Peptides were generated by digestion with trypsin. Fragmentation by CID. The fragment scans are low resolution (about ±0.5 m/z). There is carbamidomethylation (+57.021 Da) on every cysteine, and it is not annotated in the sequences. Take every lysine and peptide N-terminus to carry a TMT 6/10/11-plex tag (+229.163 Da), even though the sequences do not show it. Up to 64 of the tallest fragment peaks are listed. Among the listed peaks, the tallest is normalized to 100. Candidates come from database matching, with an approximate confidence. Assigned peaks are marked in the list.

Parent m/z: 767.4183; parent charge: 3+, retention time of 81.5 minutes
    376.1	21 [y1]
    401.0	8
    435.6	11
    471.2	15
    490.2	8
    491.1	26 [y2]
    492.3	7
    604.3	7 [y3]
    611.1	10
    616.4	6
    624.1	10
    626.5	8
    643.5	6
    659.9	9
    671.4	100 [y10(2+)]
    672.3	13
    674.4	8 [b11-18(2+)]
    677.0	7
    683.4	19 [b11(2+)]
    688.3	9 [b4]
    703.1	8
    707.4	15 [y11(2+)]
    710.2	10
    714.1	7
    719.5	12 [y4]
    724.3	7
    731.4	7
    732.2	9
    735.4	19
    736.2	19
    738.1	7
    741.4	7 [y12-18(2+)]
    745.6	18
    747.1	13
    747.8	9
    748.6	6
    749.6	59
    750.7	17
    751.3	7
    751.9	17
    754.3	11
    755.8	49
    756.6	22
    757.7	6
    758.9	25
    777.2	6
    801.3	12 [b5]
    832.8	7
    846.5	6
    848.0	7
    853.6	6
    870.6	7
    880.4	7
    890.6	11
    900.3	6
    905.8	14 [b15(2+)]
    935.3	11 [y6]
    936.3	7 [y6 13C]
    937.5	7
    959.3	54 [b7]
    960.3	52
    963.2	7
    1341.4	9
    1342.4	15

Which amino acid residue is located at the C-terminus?
K = lysine.

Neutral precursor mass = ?
2299.233 Da, the result of (m/z minus 1.00728) times 3.

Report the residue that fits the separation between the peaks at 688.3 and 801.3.
The gap comes to 113.0. The residue that fits is leucine or isoleucine (L/I), residue mass 113.1.

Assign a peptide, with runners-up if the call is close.
QSENISAPPVLSEDIDK
Confidence: very high

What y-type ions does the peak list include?
y1, y2, y3, y4, y6, y10 and y11.